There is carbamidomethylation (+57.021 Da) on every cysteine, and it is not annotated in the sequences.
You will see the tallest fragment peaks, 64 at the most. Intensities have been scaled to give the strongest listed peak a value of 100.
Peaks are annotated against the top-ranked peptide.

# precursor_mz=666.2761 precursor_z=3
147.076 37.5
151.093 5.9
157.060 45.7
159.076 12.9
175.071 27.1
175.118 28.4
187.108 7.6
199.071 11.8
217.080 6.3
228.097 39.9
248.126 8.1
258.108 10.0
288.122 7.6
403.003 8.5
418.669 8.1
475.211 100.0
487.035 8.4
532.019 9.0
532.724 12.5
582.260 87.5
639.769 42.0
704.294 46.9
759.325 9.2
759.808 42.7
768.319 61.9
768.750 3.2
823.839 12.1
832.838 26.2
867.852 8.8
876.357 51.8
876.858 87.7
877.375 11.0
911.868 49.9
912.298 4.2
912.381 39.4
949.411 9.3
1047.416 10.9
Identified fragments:
175.118  y1 +R
949.411  y7
475.211  y7^2
532.724  y8^2 +D
582.260  y9^2 +V
639.769  y10^2 +D
704.294  y11^2 +E
768.319  y12^2 +Q
832.838  y13^2 +E
876.357  y14^2 +S
175.071  b2 +SS
1047.416  y8-17
759.325  y12-18^2
759.808  y12-17^2
823.839  y13-18^2
867.852  y14-17^2
157.060  b2-18
228.097  b3-18
147.076  a2
159.076  int(SA)
199.071  int(SE-18)
217.080  int(SE)
258.108  int(EQ)
876.858  y14^2 iso1
Rank 1: SSASEQEDVDECEERAR
Conf.: high
Theoretical neutral mass: 1995.8076 Da
Cleavages seen: 10 of 16
Source protein: Uncharacterized protein (PHATRDRAFT_48027, B7G5Q5)
Organism: Phaeodactylum tricornutum
Precursor neutral mass: 1995.806 Da

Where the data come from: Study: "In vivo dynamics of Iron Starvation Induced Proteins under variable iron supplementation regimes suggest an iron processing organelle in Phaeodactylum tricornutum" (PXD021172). Sample from Phaeodactylum tricornutum. Conditions of this sample: material: cells. The digestion used trypsin. Instrument: Q Exactive Plus.